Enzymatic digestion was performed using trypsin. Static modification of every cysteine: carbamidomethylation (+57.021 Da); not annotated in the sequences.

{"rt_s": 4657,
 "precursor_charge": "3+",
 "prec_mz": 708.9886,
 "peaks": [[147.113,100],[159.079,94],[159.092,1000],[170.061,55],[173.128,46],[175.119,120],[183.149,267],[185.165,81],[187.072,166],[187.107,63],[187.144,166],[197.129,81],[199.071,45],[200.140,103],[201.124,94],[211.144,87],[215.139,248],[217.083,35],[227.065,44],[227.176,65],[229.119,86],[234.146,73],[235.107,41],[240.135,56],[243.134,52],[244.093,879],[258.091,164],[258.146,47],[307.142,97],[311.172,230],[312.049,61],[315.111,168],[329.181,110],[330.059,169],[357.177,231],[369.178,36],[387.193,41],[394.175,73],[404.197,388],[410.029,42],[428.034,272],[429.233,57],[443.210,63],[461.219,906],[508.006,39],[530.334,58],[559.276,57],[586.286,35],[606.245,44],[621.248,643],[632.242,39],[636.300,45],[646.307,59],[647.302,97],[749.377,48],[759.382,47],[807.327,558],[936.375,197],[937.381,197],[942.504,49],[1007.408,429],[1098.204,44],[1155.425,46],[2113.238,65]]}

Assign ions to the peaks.
147.113: y1+
307.142: y2+
404.197: y3+
461.219: y4+
621.248: y5+
807.327: y6+
936.375: y7+
1007.408: y8+
187.072: b2+
244.093: b3+
357.177: b4+
443.210: y4-H2O+
159.079: a2+
329.181: a4+
187.144: internal LT-CO
197.129: internal LT-H2O
215.139: internal LT
258.091: internal PC
315.111: internal CGP
429.233: internal TLVD
159.092: immonium W
937.381: y7+ isotope

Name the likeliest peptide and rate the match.
ADGLTLVDFWAEWCGPCK - 0.99

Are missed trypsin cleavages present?
No site was missed.